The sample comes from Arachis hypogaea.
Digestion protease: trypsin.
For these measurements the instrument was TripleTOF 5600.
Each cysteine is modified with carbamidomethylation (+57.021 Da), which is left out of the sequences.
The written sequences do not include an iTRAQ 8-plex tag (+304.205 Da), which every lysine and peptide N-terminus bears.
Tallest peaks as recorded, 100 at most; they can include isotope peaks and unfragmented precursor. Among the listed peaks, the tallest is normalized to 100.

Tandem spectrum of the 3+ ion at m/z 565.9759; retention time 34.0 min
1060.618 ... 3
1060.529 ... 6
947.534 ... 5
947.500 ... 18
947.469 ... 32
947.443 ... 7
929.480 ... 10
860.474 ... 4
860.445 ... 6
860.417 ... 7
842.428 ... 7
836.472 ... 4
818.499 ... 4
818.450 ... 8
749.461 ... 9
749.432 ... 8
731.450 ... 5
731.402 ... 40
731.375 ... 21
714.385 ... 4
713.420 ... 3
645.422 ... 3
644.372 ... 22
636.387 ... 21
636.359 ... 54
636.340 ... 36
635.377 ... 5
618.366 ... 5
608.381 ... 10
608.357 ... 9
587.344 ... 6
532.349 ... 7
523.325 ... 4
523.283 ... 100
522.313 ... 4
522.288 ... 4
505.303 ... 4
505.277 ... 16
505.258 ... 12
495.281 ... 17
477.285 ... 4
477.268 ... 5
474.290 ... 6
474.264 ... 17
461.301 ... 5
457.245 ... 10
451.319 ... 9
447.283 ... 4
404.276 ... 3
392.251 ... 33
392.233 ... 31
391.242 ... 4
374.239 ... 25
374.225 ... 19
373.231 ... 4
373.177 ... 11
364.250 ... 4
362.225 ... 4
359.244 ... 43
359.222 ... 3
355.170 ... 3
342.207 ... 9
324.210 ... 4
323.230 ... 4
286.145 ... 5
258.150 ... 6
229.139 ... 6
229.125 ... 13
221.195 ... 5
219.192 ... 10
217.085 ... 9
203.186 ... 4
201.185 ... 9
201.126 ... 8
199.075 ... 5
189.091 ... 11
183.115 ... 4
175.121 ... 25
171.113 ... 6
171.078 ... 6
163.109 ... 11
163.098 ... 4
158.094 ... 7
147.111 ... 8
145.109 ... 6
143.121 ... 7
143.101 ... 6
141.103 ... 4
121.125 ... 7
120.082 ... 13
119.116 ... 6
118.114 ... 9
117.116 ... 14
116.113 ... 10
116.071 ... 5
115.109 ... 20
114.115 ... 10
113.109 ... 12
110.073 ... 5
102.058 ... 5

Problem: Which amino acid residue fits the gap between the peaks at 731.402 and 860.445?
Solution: Here the gap is 129.043, a match for glutamate (E) with its residue mass of 129.043.

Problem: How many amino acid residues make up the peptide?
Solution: Length: 13 residues.

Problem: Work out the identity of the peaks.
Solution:
- 175.121: y1
- 359.244: y3
- 474.264: y4
- 587.344: y5
- 644.372: y6
- 731.402: y7
- 860.445: y8
- 947.469: y9
- 392.251: b1
- 523.283: b2
- 636.359: b3
- 749.461: b4
- 836.472: b5
- 158.094: y1-NH3
- 229.125: y2-NH3
- 342.207: y3-NH3
- 457.245: y4-NH3
- 714.385: y7-NH3
- 842.428: y8-H2O
- 929.480: y9-H2O
- 505.277: b2-H2O
- 618.366: b3-H2O
- 731.450: b4-H2O
- 947.534: b6-H2O
- 364.250: a1
- 495.281: a2
- 608.381: a3
- 171.113: internal-GI
- 113.109: reporter
- 114.115: reporter
- 115.109: reporter
- 116.113: reporter
- 117.116: reporter
- 118.114: reporter
- 119.116: reporter

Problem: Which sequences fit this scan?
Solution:
  SMLLSESGIDLAR: very strong, 99%

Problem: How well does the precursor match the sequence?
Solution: The calculated m/z equals 565.9799; accordingly, the error equals -7.1 ppm.

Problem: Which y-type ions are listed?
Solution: y1, y3, y4, y5, y6, y7, y8 and y9.